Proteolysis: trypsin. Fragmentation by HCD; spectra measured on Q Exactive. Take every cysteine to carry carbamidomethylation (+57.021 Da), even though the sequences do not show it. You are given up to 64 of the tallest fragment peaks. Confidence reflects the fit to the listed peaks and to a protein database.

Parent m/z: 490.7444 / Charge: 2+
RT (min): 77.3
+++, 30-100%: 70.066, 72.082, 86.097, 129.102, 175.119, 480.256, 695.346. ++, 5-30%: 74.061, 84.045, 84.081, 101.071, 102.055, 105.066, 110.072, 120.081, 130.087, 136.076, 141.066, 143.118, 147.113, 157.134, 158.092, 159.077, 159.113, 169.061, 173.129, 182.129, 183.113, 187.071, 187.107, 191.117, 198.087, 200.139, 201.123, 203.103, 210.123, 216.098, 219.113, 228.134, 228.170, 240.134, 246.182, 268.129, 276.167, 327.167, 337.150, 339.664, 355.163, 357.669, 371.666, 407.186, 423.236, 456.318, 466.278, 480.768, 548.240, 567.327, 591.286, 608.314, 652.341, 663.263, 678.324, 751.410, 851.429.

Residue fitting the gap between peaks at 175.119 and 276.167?
The residue mass of threonine (T) is 101.048, which matches the gap of 101.048.

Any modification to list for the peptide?
No reportable modification.

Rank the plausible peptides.
EGVSQGFTR
Conf.: confident

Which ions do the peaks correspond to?
72.08 is immonium V, 480.26 is y4, 695.35 is y6, 175.12 is y1, 187.07 is b2, 120.08 is immonium F, 608.31 is y5, 84.05 is immonium E-H2O, 101.07 is immonium Q, 216.10 is internal SQ, 74.06 is immonium T, 169.06 is b2-H2O, 591.29 is y5-NH3, 187.11 is internal VS, 276.17 is y2, 268.13 is b3-H2O, 102.06 is a1, 355.16 is b4-H2O, 198.09 is internal SQ-H2O, 339.66 is y6-NH3++, 423.24 is y3, 159.08 is a2, 678.32 is y6-NH3, 159.11 is internal VS-CO, 851.43 is y8, 158.09 is y1-NH3

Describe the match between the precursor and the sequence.
Against the calculated m/z of 490.7434, the error is +2.0 ppm.

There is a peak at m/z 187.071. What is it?
What appears at m/z 187.071 is b2, namely the first 2 residues (EG), charge 1+.

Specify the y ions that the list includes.
y1, y2, y3, y4, y5, y6 and y8.

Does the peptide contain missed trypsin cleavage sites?
None.